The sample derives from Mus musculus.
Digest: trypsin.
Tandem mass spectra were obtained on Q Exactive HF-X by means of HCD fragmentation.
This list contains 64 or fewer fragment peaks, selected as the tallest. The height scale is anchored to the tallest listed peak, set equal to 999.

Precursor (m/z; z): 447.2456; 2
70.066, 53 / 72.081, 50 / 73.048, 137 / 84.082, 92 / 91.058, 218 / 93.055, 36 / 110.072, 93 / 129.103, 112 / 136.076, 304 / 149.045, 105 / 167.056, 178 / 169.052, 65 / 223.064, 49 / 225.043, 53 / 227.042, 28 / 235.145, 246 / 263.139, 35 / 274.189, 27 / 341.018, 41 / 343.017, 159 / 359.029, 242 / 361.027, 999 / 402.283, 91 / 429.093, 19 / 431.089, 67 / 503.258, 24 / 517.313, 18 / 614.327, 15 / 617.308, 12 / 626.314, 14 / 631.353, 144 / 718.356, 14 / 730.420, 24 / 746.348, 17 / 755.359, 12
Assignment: YVNDVRK, near certain
Formula: C39H64N12O12; Calculated monoisotopic mass: 892.4767 Da; Error: -0.0 ppm; Share of listed intensity explained: 30%; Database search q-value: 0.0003; Protein match: DNA (cytosine-5)-methyltransferase 3B (Dnmt3b, O88509); Protein positions: 630-636; Measured neutral mass: 892.477 Da; Order taken from the database: V5-K7
What each peak is:
70.066, 53 [?] / 72.081, 50 [imm. V] / 73.048, 137 [?] / 84.082, 92 [imm. K-NH3] / 91.058, 218 [?] / 93.055, 36 [?] / 110.072, 93 [?] / 129.103, 112 [y(1)-H2O] / 136.076, 304 [imm. Y] / 149.045, 105 [?] / 167.056, 178 [?] / 169.052, 65 [?] / 223.064, 49 [?] / 225.043, 53 [?] / 227.042, 28 [?] / 235.145, 246 [a(2)] / 263.139, 35 [b(2)] / 274.189, 27 [?] / 341.018, 41 [?] / 343.017, 159 [?] / 359.029, 242 [?] / 361.027, 999 [?] / 402.283, 91 [y(3)] / 429.093, 19 [?] / 431.089, 67 [?] / 503.258, 24 [?] / 517.313, 18 [y(4)] / 614.327, 15 [y(5)-NH3] / 617.308, 12 [?] / 626.314, 14 [?] / 631.353, 144 [y(5)] / 718.356, 14 [?] / 730.420, 24 [y(6)] / 746.348, 17 [?] / 755.359, 12 [?]